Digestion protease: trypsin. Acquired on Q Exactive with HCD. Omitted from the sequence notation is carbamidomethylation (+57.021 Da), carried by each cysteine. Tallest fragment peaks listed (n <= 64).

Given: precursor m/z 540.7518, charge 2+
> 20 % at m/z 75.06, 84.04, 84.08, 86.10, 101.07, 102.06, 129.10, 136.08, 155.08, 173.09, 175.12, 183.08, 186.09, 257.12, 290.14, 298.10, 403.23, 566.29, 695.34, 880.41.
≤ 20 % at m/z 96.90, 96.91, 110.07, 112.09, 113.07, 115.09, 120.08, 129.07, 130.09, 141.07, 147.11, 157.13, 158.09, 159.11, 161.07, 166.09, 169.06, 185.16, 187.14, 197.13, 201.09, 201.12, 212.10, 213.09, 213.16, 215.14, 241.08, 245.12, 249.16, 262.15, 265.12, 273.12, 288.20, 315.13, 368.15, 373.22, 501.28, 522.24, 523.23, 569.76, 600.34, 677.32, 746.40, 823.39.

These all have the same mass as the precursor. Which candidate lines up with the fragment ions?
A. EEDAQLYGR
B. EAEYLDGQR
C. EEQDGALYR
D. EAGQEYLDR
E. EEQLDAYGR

Choose D, EAGQEYLDR. Matched b and y ions: 1 for A, 3 for B, 1 for C, 8 for D and 1 for E.

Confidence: almost certain, 99%
Assigned peaks:
| m/z | ion |
|---|---|
| 175.12 | y1 |
| 566.29 | y4 |
| 695.34 | y5 |
| 86.10 | L/I immonium |
| 183.08 | b2-H2O |
| 136.08 | Y immonium |
| 173.09 | a2 |
| 186.09 | GQ internal |
| 403.23 | y3 |
| 290.14 | y2 |
| 257.12 | AGQ internal |
| 102.06 | a1 |
| 84.04 | E-H2O immonium |
| 880.41 | y7 |
| 101.07 | Q immonium |
| 201.09 | b2 |
| 368.15 | b4-H2O |
| 129.07 | AG internal |
| 158.09 | y1-NH3 |
| 315.13 | GQE internal |
| 677.32 | y5-H2O |
| 823.39 | y6 |
| 273.12 | y2-NH3 |
| 112.09 | R-NH3 immonium |